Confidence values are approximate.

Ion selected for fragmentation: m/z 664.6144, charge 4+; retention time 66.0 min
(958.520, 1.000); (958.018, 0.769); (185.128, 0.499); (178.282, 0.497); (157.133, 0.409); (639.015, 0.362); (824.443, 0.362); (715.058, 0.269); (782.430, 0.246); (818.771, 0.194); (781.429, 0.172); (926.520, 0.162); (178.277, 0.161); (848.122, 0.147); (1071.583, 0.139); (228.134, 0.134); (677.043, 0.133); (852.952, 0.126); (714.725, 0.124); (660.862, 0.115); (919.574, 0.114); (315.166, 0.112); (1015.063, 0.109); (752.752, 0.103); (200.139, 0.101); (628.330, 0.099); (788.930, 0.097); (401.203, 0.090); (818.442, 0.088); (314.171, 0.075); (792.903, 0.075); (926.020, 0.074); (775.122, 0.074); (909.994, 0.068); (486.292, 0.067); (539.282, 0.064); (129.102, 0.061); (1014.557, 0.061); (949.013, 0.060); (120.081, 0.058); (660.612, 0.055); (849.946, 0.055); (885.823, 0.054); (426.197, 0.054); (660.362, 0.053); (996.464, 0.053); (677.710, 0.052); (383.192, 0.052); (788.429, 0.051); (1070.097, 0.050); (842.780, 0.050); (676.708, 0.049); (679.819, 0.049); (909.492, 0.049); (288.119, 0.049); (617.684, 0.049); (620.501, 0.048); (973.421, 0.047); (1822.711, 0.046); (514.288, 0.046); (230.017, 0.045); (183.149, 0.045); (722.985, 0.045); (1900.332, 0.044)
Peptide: LAESLNLPLEQIMHM(ox)PQHILLAK
Conf.: likely, 65%
Alternatives: LAESLNLPLEQIM(ox)HMPQHILLAK - unlikely, 35%
Protein's organism: Bacillus subtilis
Assigned peaks for the first candidate:
129.102  y1-H2O
157.133  a2
185.128  b2
200.139  y2-H2O
228.134  internal-LN
288.119  internal-AES
314.171  b3
315.166  internal-SLN
383.192  b4-H2O
401.203  b4
486.292  a5
514.288  b5
628.330  b6
639.015  y16+++
660.362  prec-NH3++++
660.612  prec-NH3++++ isotope
660.862  prec-NH3++++ 2nd isotope
676.708  y17+++
714.725  y18+++
715.058  y18+++ isotope
781.429  y20+++
788.429  y13++
788.930  y13++ isotope
824.443  y21+++
848.122  y22+++
852.952  y14++
885.823  prec+++
909.492  y15++
909.994  y15++ isotope
919.574  y8
926.020  y16-CH4SO++
926.520  y16-CH4SO++ isotope
949.013  y16-H2O++
958.018  y16++
958.520  y16++ isotope
1014.557  y17++
1015.063  y17++ isotope
1071.583  y18++

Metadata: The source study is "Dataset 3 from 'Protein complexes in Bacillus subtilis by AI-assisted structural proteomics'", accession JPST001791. The sample derives from Bacillus subtilis subsp. subtilis str. 168. Recorded for this sample: strain: 168; material: cells, soluble proteome; treatment: in-cell crosslinking with DSSO; extract: crosslinked peptides enriched by cation exchange and size exclusion chromatography. Proteolytic enzyme: trypsin. Acquisition was done on Orbitrap Fusion Lumos.